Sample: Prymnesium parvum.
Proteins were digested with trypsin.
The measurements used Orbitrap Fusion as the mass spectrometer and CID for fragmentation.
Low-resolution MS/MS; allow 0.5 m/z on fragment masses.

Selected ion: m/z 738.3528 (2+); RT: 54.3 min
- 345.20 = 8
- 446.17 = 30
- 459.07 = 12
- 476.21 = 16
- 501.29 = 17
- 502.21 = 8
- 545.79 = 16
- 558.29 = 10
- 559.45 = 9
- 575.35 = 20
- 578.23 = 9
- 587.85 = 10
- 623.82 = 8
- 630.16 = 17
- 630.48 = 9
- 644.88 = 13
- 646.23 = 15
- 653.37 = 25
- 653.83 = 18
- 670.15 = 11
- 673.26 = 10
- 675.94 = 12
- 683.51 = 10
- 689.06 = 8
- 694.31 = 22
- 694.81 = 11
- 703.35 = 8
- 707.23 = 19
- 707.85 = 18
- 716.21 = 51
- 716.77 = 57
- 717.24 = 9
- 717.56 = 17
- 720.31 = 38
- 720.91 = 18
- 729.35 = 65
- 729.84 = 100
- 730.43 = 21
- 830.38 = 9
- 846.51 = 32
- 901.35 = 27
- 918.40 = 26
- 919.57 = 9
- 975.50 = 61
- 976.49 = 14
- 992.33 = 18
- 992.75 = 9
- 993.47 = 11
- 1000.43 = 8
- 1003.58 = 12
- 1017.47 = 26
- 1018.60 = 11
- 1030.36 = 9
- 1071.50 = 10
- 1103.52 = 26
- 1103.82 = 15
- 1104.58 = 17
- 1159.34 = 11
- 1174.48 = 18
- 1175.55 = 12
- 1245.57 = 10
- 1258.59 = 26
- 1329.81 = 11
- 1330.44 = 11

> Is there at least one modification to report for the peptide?
No, none to report.

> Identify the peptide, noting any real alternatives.
1. VAMAQEEAAEEVAK [confident, 99%]

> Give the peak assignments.
446.17 y4; 575.35 y5 +E; 646.23 y6 +A; 846.51 y8 +EA; 975.50 y9 +E; 1103.52 y10 +Q; 1174.48 y11 +A; 587.85 y11^2; 653.37 y12^2 +M; 689.06 y13^2 +A; 501.29 b5; 830.38 b8 +EEA; 901.35 b9 +A; 1258.59 b12 +EEV; 558.29 y5-17; 345.20 a4; 729.84 parent-18^2; 976.49 y9+i; 1175.55 y11+i

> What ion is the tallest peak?
You are looking at parent-18^2 at m/z 729.84, which corresponds to the whole peptide after loss of water.

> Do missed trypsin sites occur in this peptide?
No, none.

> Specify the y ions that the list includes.
y4, y5, y6, y8, y9, y10, y11, y12 and y13.